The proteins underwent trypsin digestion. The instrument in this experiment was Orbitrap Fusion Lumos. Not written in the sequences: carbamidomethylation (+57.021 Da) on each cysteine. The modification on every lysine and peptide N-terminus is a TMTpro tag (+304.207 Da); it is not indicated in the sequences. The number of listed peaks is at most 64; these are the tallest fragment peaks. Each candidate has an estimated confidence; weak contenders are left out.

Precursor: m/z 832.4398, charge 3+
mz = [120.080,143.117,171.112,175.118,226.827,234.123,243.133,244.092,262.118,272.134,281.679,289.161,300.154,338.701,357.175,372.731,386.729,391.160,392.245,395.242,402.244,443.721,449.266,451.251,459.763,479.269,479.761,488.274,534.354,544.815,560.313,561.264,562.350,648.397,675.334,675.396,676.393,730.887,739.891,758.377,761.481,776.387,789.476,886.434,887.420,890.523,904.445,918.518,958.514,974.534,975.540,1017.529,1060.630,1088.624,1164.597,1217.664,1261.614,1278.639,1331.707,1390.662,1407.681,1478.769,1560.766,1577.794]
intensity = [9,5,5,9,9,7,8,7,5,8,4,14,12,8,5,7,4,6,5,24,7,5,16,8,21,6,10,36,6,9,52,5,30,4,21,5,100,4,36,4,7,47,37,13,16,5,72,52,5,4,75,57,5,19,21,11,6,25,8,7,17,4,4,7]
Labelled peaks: {"y1 +R": 175.118, "y2 +N": 289.161, "y3 +I": 402.244, "y5 +AS": 560.313, "y6 +D": 675.334, "y7 +T": 776.387, "y8 +Q": 904.445, "y9 +I": 1017.529, "y10 +F": 1164.597, "y11 +N": 1278.639, "y12 +E": 1407.681, "y14 +GL": 1577.794, "b1 +S": 392.245, "b2 +G": 449.266, "b3 +L": 562.350, "b4 +N": 676.393, "b5 +L": 789.476, "b6 +E": 918.518, "b7 +G": 975.540, "b8 +L": 1088.624, "b9 +E": 1217.664, "b10 +N": 1331.707, "b11 +F": 1478.769, "y2-NH3": 272.134, "y7-H2O": 758.377, "y8-H2O": 886.434, "y8-NH3": 887.420, "y8-H2O^2+": 443.721, "y11-NH3": 1261.614, "y12-NH3": 1390.662, "y14-NH3": 1560.766, "b7-NH3": 958.514, "a3": 534.354, "a4": 648.397, "a5": 761.481, "a6": 890.523, "a8": 1060.630, "int GL-CO": 143.117, "int GL": 171.112, "int NF-CO": 234.123, "int LE": 243.133, "int EN": 244.092, "int NF": 262.118, "int LEG": 300.154, "int NLE": 357.175, "int ENF": 391.160, "immonium F": 120.080}
Shortlist:
* SGLNLEGLENFIQTDASINR (confidence 0.99)
Monoisotopic mass: 2494.2988 Da
Mass error: -0.5 ppm
Neutral mass: 2494.298 Da